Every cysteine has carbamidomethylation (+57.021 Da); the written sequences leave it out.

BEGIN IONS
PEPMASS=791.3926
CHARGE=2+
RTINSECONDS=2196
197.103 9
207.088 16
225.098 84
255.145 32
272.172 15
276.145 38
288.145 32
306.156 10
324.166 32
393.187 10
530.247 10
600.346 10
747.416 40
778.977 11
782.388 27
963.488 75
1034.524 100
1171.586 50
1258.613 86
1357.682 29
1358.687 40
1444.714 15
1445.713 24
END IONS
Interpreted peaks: 197.103: a2 | 207.088: b2-H2O | 225.098: b2 | 255.145: y2-NH3 | 272.172: y2 | 306.156: b3-H2O | 324.166: b3 | 393.187: b4-H2O | 530.247: b5-H2O | 600.346: y5 | 747.416: y6 | 782.388: prec-H2O 2+ | 963.488: y8 | 1034.524: y9 | 1171.586: y10 | 1258.613: y11 | 1357.682: y12 | 1358.687: y12 13C | 1444.714: y13 | 1445.713: y13 13C
Putative peptide: HSVSHASEFITNPR [0.99]
Modified residues: none
Calculated mass: 1580.7696 Da
Error: +0.7 ppm
Backbone bonds with an ion: 9 of 13
Protein's organism: Cajanus cajan
Precursor neutral mass: 1580.771 Da
Stretches of unproven order: S7-E8, I10-N12, P13-R14

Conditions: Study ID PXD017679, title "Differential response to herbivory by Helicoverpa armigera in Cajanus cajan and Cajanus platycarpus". Sample species: Cajanus cajan. Conditions of this sample: material: leaf. Protein cleavage by trypsin. Run on Q Exactive HF.